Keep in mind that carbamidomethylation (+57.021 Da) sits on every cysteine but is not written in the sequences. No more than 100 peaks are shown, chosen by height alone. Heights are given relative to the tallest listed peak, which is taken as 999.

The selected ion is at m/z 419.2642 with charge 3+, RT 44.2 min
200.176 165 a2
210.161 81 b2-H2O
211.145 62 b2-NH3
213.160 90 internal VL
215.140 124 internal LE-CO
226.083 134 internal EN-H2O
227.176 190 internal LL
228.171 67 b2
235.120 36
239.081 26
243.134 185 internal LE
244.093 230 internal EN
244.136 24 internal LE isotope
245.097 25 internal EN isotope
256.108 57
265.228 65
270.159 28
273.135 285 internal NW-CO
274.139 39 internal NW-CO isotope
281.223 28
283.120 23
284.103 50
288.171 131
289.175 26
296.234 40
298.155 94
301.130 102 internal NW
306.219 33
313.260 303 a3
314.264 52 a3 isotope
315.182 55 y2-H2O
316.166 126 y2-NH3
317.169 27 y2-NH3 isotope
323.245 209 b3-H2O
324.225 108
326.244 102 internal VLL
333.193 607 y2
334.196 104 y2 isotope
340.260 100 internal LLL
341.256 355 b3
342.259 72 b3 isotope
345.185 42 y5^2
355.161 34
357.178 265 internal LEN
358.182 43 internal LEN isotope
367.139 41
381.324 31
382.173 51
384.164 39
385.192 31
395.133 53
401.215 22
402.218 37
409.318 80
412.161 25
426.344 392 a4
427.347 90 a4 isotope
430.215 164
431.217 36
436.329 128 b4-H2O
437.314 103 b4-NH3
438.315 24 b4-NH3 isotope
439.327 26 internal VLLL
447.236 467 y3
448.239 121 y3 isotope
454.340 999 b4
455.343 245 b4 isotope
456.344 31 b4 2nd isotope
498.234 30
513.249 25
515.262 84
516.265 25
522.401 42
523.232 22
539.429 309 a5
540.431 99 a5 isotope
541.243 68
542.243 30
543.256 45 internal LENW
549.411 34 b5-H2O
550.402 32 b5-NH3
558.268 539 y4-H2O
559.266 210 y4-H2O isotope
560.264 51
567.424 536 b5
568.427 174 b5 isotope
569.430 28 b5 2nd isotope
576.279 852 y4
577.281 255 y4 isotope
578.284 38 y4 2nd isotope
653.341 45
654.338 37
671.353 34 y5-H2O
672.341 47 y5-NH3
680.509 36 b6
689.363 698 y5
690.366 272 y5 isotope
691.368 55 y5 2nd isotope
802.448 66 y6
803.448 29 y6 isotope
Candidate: KVLLLLENWK
Est. probability: 0.99
Modified residues: none; Molecular formula: C61H102N14O14; Calculated mass: 1254.7700 Da; Residues the ladder does not order: K1-V2, W9-K10

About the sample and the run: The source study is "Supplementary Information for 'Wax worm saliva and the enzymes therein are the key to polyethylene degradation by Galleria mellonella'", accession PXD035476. The sample analysed here came from Galleria mellonella. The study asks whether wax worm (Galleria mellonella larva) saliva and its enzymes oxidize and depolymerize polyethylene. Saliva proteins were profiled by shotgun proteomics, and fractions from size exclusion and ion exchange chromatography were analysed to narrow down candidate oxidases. Sample details: material: saliva; time: larva; medium: beeswax. Peptides were produced with trypsin as the protease. For these measurements the instrument was Q Exactive HF.